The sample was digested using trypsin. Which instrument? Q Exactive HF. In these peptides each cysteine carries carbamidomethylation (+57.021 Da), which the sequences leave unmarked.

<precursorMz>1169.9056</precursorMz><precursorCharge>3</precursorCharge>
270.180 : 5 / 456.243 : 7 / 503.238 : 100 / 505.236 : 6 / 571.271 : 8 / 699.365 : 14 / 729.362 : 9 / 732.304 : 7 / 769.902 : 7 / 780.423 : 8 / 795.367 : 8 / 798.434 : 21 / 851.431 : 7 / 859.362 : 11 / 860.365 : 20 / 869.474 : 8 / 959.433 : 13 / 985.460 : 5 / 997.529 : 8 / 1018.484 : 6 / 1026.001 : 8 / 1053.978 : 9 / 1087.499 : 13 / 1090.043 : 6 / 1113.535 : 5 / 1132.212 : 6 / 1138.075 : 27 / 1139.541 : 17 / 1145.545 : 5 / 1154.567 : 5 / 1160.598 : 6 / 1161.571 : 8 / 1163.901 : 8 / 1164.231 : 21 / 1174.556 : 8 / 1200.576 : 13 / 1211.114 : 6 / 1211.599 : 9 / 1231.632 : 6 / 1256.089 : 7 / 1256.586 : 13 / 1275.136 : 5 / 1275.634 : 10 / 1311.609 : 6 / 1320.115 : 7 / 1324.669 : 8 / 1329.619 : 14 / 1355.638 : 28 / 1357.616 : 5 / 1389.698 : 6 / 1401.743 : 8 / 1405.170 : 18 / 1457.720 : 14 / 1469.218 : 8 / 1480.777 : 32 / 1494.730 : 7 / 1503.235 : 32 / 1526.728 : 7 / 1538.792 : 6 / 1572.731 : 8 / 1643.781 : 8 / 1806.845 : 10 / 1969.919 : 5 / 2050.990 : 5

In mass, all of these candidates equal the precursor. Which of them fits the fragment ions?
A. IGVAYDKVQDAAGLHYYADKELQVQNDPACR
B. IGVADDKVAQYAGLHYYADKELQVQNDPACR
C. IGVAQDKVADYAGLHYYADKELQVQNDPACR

B; IGVADDKVAQYAGLHYYADKELQVQNDPACR. Matched b and y fragment ions: 31 for A, 43 for B and 33 for C.

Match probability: 0.99
Ions assigned: 270.18 -> b3 | 456.24 -> b5 | 503.24 -> y4 | 571.27 -> b6 | 699.37 -> b7 | 729.36 -> y12²⁺ | 732.30 -> y6 | 769.90 -> b15²⁺ | 780.42 -> b8-H2O | 798.43 -> b8 | 851.43 -> b16²⁺ | 860.37 -> y7 | 869.47 -> b9 | 959.43 -> y8 | 985.46 -> y16²⁺ | 997.53 -> b10 | 1026.00 -> b19²⁺ | 1053.98 -> y17²⁺ | 1087.50 -> y9 | 1090.04 -> b20²⁺ | 1132.21 -> y30³⁺ | 1154.57 -> b21²⁺ | 1160.60 -> b11 | 1163.90 -> precursor-H2O³⁺ | 1164.23 -> precursor-NH3³⁺ | 1174.56 -> y20²⁺ | 1200.58 -> y10 | 1211.11 -> b22²⁺ | 1231.63 -> b12 | 1256.09 -> y21²⁺ | 1256.59 -> y21²⁺ isotope | 1275.14 -> b23²⁺ | 1275.63 -> b23²⁺ isotope | 1311.61 -> y11-H2O | 1320.12 -> y22²⁺ | 1324.67 -> b24²⁺ | 1329.62 -> y11 | 1355.64 -> y23²⁺ | 1401.74 -> b14 | 1405.17 -> y24²⁺ | 1457.72 -> y12 | 1469.22 -> y25²⁺ | 1494.73 -> b27-NH3²⁺ | 1503.24 -> b27²⁺ | 1526.73 -> y26²⁺ | 1538.79 -> b15 | 1572.73 -> y13 | 1643.78 -> y14 | 1806.85 -> y15 | 1969.92 -> y16 | 2050.99 -> b19